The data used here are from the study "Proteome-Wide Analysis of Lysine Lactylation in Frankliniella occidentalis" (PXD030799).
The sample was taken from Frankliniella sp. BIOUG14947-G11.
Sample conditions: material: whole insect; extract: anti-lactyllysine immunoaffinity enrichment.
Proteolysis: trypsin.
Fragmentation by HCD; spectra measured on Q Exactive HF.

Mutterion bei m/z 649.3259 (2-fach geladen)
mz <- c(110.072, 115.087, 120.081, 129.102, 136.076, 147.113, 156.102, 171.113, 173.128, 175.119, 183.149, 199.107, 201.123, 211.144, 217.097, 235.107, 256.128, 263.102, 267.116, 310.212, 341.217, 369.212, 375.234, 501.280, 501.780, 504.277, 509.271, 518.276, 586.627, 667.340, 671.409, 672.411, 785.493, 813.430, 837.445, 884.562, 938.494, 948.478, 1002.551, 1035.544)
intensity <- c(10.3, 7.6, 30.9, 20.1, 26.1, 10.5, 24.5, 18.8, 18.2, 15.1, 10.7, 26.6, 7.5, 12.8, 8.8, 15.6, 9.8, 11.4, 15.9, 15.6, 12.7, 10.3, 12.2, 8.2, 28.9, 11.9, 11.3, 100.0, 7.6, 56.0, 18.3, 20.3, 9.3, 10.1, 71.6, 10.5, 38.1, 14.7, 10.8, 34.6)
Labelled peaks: 175.119 is y(1) +R | 375.234 is y(2) +K(+72.02) | 504.277 is y(3) +E | 667.340 is y(4) +Y | 837.445 is y(6) +GI | 938.494 is y(7) +T | 1035.544 is y(8) +P | 518.276 is y(8) 2+ | 263.102 is b(2) +FD | 509.271 is y(8)-H2O 2+ | 235.107 is a(2) | 171.113 is GI internal | 199.107 is PT internal | 256.128 is PTG internal | 369.212 is PTGI internal | 120.081 is immonium F | 136.076 is immonium Y
Proposed peptide: FDPTGIYEK(+72.02)R [90%]
Elemental formula: C59H88N14O19
Calculated monoisotopic mass: 1296.6350 Da
Backbone bonds with an ion: 7 of 9
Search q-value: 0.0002
Precursor neutral mass: 1296.637 Da
Residues whose order the peaks leave open: F1-D2, G5-I6